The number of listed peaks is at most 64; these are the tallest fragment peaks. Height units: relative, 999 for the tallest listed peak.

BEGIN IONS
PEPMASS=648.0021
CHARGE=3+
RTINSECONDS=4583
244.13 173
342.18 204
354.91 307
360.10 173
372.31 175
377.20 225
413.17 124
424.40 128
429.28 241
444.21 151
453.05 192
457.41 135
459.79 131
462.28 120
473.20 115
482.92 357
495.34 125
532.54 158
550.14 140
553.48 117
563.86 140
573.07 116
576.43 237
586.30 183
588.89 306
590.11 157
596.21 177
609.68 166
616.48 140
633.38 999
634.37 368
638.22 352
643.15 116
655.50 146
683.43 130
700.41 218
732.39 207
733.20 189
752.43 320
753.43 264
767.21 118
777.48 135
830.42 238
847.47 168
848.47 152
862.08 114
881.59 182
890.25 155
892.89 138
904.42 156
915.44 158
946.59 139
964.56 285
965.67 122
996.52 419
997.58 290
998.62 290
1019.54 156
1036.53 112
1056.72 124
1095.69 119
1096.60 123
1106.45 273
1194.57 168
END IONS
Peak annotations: 429.28 is y4, 655.50 is y6 +LI, 752.43 is y7 +P, 881.59 is y8 +E, 996.52 is y9 +D, 1095.69 is y10 +V, 244.13 is b4^2+, 700.41 is b6 +NV, 847.47 is b7 +F, 424.40 is b7^2+, 946.59 is b8 +V, 830.42 is b7-17, 997.58 is y9 13C
Candidate: QKTENVFVDEPLIHATT (prob. 99%)
PTMs: none
Chemical formula: C86H136N22O29
Monoisotopic mass: 1940.9844 Da
Mass error: +0.1 ppm
Matched intensity: 22%
Cleavages seen: 8 of 16
Protein match: Kinectin (KTN1, Q86UP2)
Species: Homo sapiens
Neutral mass: 1940.984 Da

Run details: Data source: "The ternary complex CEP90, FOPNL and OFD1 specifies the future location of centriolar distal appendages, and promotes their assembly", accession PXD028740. Taxon: Homo sapiens. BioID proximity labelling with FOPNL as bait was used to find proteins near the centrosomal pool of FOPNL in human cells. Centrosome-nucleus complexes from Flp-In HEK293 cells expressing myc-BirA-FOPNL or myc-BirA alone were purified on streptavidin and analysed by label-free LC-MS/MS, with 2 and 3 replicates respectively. Recorded for this sample: strain: HEK293 Flp-In T-REx; material: centrosome-nucleus complexes; extract: streptavidin pull-down (BioID). Proteolysis was carried out with trypsin. Instrument = Orbitrap Fusion; fragmentation = CID. Fragment tolerance: 0.5 m/z.